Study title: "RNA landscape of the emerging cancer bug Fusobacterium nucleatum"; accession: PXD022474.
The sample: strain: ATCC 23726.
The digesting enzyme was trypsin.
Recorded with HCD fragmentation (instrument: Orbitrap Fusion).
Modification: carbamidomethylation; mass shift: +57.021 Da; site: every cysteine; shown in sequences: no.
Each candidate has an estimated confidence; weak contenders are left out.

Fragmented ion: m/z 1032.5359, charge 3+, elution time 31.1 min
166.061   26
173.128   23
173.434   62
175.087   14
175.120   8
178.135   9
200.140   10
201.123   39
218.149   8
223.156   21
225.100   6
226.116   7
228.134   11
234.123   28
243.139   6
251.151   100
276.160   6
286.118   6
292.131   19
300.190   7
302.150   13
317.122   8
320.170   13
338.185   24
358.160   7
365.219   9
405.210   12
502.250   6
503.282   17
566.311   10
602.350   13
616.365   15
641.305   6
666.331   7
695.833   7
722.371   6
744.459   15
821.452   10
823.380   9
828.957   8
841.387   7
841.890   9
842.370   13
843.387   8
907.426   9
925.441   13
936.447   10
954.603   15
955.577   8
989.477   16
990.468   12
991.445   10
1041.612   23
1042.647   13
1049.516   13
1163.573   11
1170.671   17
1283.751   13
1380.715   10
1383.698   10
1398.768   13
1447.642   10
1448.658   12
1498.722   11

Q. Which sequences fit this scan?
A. LHSVNNGVDLEEFDKDIESPIKLNLEK (confidence 99%)

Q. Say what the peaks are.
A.
m/z 223.156: a(2)
m/z 243.139: y(4)-H2O²⁺
m/z 251.151: b(2)
m/z 276.160: y(2)
m/z 320.170: b(3)-H2O
m/z 338.185: b(3)
m/z 358.160: DLE internal
m/z 503.282: y(4)
m/z 616.365: y(5)
m/z 722.371: b(7)
m/z 744.459: y(6)
m/z 821.452: y(14)²⁺
m/z 936.447: b(9)
m/z 954.603: y(8)
m/z 1041.612: y(9)
m/z 1170.671: y(10)
m/z 1283.751: y(11)
m/z 1398.768: y(12)

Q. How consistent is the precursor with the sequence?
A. Compared with the calculated m/z (1032.5347), the error amounts to +1.2 ppm.

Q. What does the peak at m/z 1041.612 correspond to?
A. The peak at m/z 1041.612 is y(9): the last 9 residues (SPIKLNLEK), charge 1+.

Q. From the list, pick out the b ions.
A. b2, b3, b7 and b9.

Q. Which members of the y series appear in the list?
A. y2, y4, y5, y6, y8, y9, y10, y11, y12 and y14.